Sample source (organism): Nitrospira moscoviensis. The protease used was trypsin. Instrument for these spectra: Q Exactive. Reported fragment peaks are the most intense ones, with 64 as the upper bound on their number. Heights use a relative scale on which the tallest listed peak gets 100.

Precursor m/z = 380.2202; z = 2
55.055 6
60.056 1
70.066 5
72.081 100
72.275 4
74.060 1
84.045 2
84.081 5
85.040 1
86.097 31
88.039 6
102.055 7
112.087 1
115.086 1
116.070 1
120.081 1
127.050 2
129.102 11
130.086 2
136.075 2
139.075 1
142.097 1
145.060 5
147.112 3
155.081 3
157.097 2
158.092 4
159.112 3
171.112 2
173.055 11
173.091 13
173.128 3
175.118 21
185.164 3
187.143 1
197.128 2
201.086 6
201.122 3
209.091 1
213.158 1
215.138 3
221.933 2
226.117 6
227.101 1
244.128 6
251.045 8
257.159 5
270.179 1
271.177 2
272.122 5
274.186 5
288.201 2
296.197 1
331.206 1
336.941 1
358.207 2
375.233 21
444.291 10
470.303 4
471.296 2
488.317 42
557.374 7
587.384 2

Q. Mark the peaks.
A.
175.118	y1 +R
288.201	y2 +I
444.291	y4 +GV
557.374	y5 +L
158.092	y1-NH3
271.177	y2-NH3
129.102	internal GV-CO
157.097	internal GV
171.112	internal LG
185.164	internal VI-CO
213.158	internal VI
270.179	internal LGV
72.081	Imm-V
86.097	Imm-L/I
88.039	Imm-D
112.087	Imm-R-NH3

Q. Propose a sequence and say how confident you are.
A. SDLGVIR (fairly confident, 95%)

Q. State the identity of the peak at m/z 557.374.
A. The peak at m/z 557.374 is the ion y5, which here means the last 5 residues (LGVIR), charge 1+.

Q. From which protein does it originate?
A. D-alanine-D-alanine ligase (ddlA, A0A0K2G793), residues 54 to 60.